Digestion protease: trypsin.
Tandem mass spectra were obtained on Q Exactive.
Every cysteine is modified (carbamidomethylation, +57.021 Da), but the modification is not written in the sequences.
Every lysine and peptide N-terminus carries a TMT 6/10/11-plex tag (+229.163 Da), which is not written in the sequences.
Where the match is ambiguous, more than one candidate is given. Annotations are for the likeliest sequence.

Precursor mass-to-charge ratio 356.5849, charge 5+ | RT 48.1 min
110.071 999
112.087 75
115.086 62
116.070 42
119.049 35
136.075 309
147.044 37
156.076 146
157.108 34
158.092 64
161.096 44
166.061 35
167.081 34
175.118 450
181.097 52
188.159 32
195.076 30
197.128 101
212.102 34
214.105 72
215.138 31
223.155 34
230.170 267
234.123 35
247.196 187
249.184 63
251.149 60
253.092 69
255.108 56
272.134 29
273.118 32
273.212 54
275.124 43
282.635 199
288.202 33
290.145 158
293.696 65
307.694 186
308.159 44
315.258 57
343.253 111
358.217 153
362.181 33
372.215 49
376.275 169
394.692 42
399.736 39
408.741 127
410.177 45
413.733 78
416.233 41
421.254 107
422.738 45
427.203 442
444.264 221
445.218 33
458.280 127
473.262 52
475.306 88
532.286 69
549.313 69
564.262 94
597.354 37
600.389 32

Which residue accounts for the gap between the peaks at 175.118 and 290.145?
The gap is 115.027, which matches aspartate (D), residue mass 115.027.

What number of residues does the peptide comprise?
Number of residues: 12.

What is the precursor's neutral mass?
1777.888 Da [(m/z − 1.00728) × 5].

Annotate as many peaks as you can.
175.118: y1; 290.145: y2; 427.203: y3; 214.105: y3(2+); 564.262: y4; 282.635: y4(2+); 343.253: b1; 458.280: b2; 307.694: b3(2+); 372.215: b4(2+); 422.738: b5(2+); 157.108: y1-H2O; 158.092: y1-NH3; 272.134: y2-H2O; 273.118: y2-NH3; 410.177: y3-NH3; 394.692: y6-H2O(2+); 597.354: b3-NH3; 413.733: b5-H2O(2+); 315.258: a1; 223.155: internal-LH-CO; 251.149: internal-LH; 253.092: internal-HD; 275.124: internal-HH; 110.071: immonium H; 112.087: immonium R-NH3; 230.170: tag ion

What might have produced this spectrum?
1) LDRETEELHHDR 99%

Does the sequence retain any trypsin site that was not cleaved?
Missed after R3; count 1.